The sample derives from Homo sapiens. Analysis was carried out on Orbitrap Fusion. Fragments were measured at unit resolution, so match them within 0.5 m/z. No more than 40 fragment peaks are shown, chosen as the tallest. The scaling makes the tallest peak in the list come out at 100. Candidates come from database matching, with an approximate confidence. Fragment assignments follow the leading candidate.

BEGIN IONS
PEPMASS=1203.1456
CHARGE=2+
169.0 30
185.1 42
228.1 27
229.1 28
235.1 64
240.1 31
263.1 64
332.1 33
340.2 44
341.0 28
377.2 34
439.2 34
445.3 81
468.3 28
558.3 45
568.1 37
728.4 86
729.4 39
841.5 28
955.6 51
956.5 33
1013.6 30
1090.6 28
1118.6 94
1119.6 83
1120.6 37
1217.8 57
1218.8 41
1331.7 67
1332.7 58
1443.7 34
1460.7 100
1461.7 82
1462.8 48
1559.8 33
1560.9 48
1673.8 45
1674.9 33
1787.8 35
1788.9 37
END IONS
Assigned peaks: 185.1: y1 +R(+10.01), 332.1: y2 +F, 445.3: y3 +I, 558.3: y4 +I, 728.4: y6 +GL, 841.5: y7 +L, 955.6: y8 +N, 1118.6: y9 +Y, 1217.8: y10 +V, 1331.7: y11 +N, 1460.7: y12 +E, 1559.8: y13 +V, 1673.8: y14 +N, 1787.8: y15 +N, 263.1: b2 +VY, 235.1: a2, 729.4: y6 isotope, 956.5: y8 isotope, 1119.6: y9 isotope, 1218.8: y10 isotope, 1332.7: y11 isotope, 1461.7: y12 isotope, 1674.9: y14 isotope, 1788.9: y15 isotope
Best candidate: VYVQQNNVENVYNLGLIIFR(+10.01)
Certainty: 0.99
Other contenders: none in contention
Calculated mass: 2404.2778 Da
Error: -0.5 ppm
Share of listed intensity explained: 71%
Organism: Homo sapiens
Observed mass: 2404.277 Da
Residues whose order the peaks leave open: V1-Y2, V3-Q5, G15-L16